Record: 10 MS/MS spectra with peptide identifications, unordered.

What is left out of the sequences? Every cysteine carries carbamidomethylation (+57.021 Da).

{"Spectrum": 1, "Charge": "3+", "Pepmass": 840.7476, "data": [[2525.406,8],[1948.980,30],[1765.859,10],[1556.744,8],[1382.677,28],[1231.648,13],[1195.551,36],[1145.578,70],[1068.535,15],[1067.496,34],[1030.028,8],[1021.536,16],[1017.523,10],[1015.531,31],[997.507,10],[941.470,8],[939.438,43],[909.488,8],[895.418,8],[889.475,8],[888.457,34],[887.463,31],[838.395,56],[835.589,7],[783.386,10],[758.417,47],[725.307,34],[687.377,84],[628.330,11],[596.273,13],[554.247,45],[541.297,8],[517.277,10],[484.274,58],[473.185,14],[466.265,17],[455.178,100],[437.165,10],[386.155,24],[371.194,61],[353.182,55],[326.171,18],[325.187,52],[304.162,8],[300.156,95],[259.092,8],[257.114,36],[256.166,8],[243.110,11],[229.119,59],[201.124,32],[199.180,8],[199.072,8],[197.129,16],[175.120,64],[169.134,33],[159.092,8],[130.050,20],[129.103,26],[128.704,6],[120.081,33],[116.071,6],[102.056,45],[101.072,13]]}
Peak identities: 300.156 b3, 175.120 y1, 371.194 b4, 229.119 b2, 484.274 b5, 838.395 y6, 353.182 b4-18, 102.056 Imm-E, 939.438 y7, 1195.551 y9, 1067.496 y8, 725.307 y5, 201.124 a2, 326.171 int(PVE), 466.265 b5-18, 596.273 y4, 101.072 Imm-Q, 256.166 int(LAA), 304.162 y2
Candidate sequences:
1. DLAALIGCPVESVQQTLEEYER, near certain, 99%
Molecular formula: C108H174N28O39S | Backbone bonds with an ion: 12 of 21

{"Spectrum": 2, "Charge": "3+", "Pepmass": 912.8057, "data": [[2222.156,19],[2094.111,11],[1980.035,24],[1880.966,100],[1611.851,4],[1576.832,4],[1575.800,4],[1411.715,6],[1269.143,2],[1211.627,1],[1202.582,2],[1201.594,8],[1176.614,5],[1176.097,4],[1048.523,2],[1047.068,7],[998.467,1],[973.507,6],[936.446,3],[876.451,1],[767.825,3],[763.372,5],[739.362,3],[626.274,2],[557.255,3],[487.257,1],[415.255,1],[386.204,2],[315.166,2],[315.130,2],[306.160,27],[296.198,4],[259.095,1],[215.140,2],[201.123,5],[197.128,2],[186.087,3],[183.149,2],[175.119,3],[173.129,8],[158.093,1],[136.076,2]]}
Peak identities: 1880.966 y18, 306.160 y2, 1980.035 y19, 2222.156 y21, 173.129 a2, 1047.068 y20^2+, 201.123 b2, 1611.851 y15, 1176.097 y22^2+, 175.119 y1, 739.362 b7-18, 186.087 int(NA), 315.166 b3, 626.274 b6-18, 315.130 int(NAE), 197.128 int(VP), 386.204 b4, 1211.627 y23^2+, 158.093 y1-17, 259.095 int(EE)
Candidate sequences:
1. TVNAEELVPGDVVEVAVGNRVPADMR, very likely, 90%
Molecular formula: C116H194N34O40S | Backbone bonds with an ion: 10 of 25

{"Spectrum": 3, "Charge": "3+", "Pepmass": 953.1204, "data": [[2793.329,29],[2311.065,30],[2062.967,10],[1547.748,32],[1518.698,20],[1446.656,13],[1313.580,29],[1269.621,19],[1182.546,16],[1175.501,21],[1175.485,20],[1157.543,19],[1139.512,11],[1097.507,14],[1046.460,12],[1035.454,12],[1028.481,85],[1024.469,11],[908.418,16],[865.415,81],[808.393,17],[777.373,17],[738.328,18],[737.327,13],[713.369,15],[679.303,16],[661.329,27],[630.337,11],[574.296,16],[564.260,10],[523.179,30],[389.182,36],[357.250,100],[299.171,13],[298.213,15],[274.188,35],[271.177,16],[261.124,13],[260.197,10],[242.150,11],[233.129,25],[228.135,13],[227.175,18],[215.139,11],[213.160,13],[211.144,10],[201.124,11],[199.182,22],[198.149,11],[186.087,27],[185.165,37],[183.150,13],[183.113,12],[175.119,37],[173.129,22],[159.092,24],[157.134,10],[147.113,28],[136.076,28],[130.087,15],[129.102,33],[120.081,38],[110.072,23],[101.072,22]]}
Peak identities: 1028.481 y9, 865.415 y8, 120.081 Imm-F, 175.119 y1, 274.188 y2, 136.076 Imm-Y, 661.329 y6, 101.072 Imm-Q, 1175.501 b11, 1269.621 y11, 808.393 y7, 574.296 y5, 679.303 b13-18^2+, 1446.656 b14, 1046.460 b10, 1139.512 y10-17
Candidate sequences:
1. ARGEEGLSMDEISAAALQYGFSGQDVR, very likely, 90%
Molecular formula: C120H189N35O44S | Backbone bonds with an ion: 11 of 26

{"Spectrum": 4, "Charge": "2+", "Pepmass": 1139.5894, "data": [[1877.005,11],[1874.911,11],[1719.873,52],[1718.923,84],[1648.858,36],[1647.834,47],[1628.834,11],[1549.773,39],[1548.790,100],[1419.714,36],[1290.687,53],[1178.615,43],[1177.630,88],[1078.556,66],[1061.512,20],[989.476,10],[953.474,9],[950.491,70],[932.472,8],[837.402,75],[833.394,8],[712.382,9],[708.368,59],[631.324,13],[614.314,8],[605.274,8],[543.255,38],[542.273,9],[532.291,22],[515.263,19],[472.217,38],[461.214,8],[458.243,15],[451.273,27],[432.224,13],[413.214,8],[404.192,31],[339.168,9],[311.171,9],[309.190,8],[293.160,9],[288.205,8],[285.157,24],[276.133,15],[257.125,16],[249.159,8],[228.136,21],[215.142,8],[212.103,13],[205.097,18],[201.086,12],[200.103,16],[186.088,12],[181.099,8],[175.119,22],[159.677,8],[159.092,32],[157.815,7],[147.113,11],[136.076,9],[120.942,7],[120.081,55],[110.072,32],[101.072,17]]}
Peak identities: 1548.790 y12, 1177.630 y9, 1718.923 y14, 837.402 y6, 950.491 y7, 1078.556 y8, 708.368 y5, 120.081 Imm-F, 1290.687 y10, 1647.834 y13, 543.255 b6-17, 404.192 b4, 451.273 y3, 285.157 int(QGV), 175.119 y1, 228.136 int(VQ), 1061.512 y8-17, 205.097 b2, 101.072 Imm-Q, 257.125 int(GAQ), 200.103 int(AQ), 276.133 b3, 631.324 b7, 186.088 int(QG), 136.076 Imm-Y, 542.273 b6-18, 712.382 b8-18, 932.472 y7-18, 461.214 b5, 288.205 y2
Candidate sequences:
1. FGAQGVAVEEIVQLEQEYLR, near certain, 99%
Molecular formula: C102H160N26O33 | Backbone bonds with an ion: 16 of 19

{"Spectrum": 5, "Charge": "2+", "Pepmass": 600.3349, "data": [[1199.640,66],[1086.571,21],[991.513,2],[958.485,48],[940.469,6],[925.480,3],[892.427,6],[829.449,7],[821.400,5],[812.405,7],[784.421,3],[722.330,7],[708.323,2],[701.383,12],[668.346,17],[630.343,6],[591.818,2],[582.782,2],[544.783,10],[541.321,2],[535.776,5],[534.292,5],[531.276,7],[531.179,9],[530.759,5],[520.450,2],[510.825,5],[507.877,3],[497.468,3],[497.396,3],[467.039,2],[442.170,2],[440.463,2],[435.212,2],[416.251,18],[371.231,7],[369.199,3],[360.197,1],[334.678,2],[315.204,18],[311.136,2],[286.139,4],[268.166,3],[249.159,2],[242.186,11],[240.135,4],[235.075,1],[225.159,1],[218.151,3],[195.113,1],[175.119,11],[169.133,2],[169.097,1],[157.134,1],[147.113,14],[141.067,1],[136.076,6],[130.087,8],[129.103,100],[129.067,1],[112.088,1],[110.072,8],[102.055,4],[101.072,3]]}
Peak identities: 129.103 y1-18, 958.485 y9, 1086.571 y10, 315.204 y3, 416.251 y4, 147.113 y1, 701.383 y7, 242.186 b2, 130.087 y1-17, 371.231 b3, 829.449 y8, 531.276 y5, 812.405 y8-17, 940.469 y9-18, 630.343 y6, 102.055 Imm-E, 286.139 int(AVD), 218.151 y2, 784.421 b7, 101.072 Imm-Q, 591.818 precursor-17^2+, 225.159 b2-17
Candidate sequences:
1. LKEQAVDTPAK, near certain, 99%
Molecular formula: C52H90N14O18 | Backbone bonds with an ion: 10 of 10

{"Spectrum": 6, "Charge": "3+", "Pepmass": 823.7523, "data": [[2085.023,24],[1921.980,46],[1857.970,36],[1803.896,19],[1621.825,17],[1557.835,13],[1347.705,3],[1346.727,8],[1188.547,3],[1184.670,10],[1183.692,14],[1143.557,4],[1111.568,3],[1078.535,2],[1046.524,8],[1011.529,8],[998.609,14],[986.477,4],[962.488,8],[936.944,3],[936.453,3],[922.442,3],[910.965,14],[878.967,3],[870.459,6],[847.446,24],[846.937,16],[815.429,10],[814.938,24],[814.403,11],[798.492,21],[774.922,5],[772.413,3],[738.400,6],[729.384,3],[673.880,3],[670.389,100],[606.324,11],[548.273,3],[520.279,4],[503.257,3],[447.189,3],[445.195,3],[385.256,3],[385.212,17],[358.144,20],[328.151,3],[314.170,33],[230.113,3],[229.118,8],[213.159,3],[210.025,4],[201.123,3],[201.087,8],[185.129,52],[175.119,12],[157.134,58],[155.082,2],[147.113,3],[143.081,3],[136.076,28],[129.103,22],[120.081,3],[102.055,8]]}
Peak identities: 670.389 y6, 157.134 a2, 185.129 b2, 1921.980 y17, 1857.970 y17-64, 314.170 b3, 136.076 Imm-Y, 2085.023 b19, 814.938 y15-64^2+, 847.446 y15^2+ M+1, 798.492 y7, 1803.896 y16-17, 1621.825 y14, 385.212 b4, 846.937 y15^2+, 910.965 y16^2+, 1183.692 y11, 998.609 y9, 1557.835 y14-64, 175.119 y1, 1346.727 y12, 201.087 int(EA), 102.055 Imm-E, 520.279 a5, 385.256 y3, 201.123 int(SL), 878.967 y16-64^2+, 673.880 y12^2+, 548.273 b5, 729.384 y13-17^2+, 230.113 int(TQ), 1078.535 y19^2+
Candidate sequences:
1. ALEAYTQAM[+15.9949]QYNASLKPTSPIR, near certain, 99%
Molecular formula: C108H173N29O35S | Backbone bonds with an ion: 14 of 21

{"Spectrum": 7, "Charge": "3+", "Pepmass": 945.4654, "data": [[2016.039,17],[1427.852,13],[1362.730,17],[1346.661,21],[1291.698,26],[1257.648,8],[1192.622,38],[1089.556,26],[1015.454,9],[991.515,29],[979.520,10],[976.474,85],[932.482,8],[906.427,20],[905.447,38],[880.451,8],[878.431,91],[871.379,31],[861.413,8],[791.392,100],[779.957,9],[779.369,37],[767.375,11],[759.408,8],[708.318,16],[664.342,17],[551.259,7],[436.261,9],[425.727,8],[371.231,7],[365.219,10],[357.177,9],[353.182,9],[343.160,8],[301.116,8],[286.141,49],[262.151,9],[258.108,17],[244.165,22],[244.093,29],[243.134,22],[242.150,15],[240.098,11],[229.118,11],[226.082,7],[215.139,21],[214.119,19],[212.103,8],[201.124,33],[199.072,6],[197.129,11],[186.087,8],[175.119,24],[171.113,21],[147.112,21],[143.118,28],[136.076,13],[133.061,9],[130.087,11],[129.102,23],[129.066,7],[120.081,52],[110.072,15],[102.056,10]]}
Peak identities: 791.392 y7, 976.474 y9, 120.081 Imm-F, 905.447 y8, 201.124 y2-17, 244.093 b2, 1089.556 y10, 129.102 y1-18, 147.112 y1, 1346.661 y12, 130.087 y1-17, 365.219 y3, 102.056 Imm-E, 436.261 y4, 1015.454 b10, 357.177 int(QVE), 343.160 int(NVE), 301.116 b3, 226.082 b2-18
Candidate sequences:
1. NEGSASLQVELFNVEQLANPEEAFAK, very likely, 90%
Molecular formula: C124H192N32O44 | Backbone bonds with an ion: 11 of 25

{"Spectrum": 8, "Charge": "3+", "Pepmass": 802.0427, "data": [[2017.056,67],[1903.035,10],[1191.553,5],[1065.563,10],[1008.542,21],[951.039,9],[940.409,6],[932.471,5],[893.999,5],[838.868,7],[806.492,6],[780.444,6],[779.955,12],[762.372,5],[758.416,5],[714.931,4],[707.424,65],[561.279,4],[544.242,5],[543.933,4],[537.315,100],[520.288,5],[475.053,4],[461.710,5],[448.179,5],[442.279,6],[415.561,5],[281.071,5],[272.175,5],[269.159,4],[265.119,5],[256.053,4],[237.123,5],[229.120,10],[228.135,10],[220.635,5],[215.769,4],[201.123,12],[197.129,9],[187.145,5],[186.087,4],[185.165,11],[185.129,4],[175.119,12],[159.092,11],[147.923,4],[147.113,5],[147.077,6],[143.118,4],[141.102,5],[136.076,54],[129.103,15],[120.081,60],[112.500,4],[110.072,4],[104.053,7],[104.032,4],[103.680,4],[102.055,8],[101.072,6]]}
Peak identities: 537.315 y5, 707.424 y7, 120.081 Imm-F, 175.119 y1, 102.055 a1, 104.053 Imm-M, 101.072 Imm-Q, 806.492 y8, 272.175 y2, 220.635 y4^2+, 520.288 y5-17, 269.159 y5^2+
Candidate sequences:
1. EMASDNQMMGQFDLVGIPPAPR, very likely, 90%
Molecular formula: C102H162N28O33S3 | Backbone bonds with an ion: 6 of 21

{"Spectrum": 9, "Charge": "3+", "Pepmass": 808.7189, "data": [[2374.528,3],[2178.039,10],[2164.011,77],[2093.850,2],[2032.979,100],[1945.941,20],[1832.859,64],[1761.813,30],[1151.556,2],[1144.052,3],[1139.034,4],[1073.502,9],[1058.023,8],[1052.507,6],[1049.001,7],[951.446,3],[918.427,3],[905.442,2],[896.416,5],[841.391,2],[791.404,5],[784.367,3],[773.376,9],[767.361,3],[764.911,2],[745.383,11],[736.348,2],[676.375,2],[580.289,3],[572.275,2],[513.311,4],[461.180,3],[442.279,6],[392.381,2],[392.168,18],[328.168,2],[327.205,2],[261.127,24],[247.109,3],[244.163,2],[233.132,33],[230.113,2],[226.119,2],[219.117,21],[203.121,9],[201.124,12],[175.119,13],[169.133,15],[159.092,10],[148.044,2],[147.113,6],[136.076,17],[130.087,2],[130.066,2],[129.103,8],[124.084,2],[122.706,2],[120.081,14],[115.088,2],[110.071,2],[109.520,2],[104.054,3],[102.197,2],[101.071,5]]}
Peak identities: 2032.979 y18, 2164.011 y19, 1832.859 y16, 233.132 a2, 1761.813 y15, 261.127 b2, 1945.941 y17, 392.168 b3, 175.119 y1, 201.124 int(SL), 745.383 y6, 1073.502 y19-18^2+, 773.376 y13^2+, 1139.034 y20^2+, 461.180 b4-18, 104.054 Imm-M, 328.168 b3-64
Candidate sequences:
1. M[+15.9949]LMSLASETENVELDEGEVRR, very likely, 90%
Molecular formula: C98H166N28O39S2 | Backbone bonds with an ion: 9 of 20

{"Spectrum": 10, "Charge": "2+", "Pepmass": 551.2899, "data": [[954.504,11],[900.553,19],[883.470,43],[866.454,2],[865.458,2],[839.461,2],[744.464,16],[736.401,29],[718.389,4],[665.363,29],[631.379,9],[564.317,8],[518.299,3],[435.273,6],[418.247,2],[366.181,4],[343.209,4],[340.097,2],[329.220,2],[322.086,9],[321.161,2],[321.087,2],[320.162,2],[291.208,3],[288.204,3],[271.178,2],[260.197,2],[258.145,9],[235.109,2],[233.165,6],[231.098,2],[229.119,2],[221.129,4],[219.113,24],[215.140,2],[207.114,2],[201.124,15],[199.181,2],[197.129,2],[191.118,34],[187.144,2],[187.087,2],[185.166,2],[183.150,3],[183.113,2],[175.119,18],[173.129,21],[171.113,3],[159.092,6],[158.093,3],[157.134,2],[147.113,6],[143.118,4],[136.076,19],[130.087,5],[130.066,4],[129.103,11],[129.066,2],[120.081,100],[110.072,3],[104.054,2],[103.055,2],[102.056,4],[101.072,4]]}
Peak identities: 120.081 Imm-F, 883.470 y7, 191.118 a2, 736.401 y6, 665.363 y5, 219.113 b2, 175.119 y1, 954.504 y8, 564.317 y4, 435.273 y3, 718.389 y6-18, 366.181 b3, 102.056 Imm-E, 158.093 y1-17, 288.204 y2, 271.178 y2-17, 231.098 int(TE), 418.247 y3-17, 866.454 y7-18 M+1, 865.458 y7-18, 320.162 int(FAT)
Candidate sequences:
1. FAFATEFLR, near certain, 99%
Molecular formula: C54H76N12O13 | Backbone bonds with an ion: 8 of 8

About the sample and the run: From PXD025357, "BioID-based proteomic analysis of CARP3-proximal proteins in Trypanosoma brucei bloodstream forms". Source organism: Trypanosoma brucei. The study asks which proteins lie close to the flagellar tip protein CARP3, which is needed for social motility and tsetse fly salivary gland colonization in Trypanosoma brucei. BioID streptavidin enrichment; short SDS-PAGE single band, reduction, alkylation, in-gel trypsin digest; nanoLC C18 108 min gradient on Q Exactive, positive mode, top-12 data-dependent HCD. Proteins were digested with trypsin. Tandem mass spectra were obtained on Q Exactive. Charge deconvolution was applied to those fragments whose charge was readable.